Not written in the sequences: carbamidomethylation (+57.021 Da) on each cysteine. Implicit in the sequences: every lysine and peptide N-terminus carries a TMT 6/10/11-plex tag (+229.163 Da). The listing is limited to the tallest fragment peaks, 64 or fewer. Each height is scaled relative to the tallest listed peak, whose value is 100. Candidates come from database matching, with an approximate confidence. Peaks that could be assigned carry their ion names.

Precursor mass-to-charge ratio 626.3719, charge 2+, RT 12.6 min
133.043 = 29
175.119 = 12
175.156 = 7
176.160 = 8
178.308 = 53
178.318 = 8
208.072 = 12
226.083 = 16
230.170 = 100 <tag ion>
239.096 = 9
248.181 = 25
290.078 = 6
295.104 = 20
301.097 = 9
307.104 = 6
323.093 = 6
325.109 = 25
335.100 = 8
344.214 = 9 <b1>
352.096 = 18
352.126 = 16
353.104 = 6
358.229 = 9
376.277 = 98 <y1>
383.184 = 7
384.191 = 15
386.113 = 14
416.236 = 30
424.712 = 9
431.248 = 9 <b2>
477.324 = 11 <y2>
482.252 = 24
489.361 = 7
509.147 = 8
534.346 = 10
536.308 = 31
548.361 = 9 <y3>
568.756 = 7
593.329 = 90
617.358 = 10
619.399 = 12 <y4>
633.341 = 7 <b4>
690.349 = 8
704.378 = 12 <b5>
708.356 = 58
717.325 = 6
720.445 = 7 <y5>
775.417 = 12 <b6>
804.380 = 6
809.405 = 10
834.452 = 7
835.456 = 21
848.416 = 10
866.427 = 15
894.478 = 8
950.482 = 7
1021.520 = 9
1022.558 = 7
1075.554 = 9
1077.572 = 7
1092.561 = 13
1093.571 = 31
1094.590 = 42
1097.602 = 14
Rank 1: NSTTAATK (99%)
Modifications: only the fixed ones
Molecular formula: C47[13C]8H96N12[15N]2O18
Precursor mass error: +4.5 ppm
Bonds covered: 7 of 7
Residues the ladder does not order: none

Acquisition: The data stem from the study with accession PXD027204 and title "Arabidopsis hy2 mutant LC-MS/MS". Species of origin: Arabidopsis thaliana. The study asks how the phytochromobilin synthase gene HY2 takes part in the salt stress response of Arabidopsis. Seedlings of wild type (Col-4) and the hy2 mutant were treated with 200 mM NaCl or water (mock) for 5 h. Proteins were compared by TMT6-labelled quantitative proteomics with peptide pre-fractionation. Peptides were generated by digestion with trypsin. Measured on Orbitrap Fusion Lumos (HCD).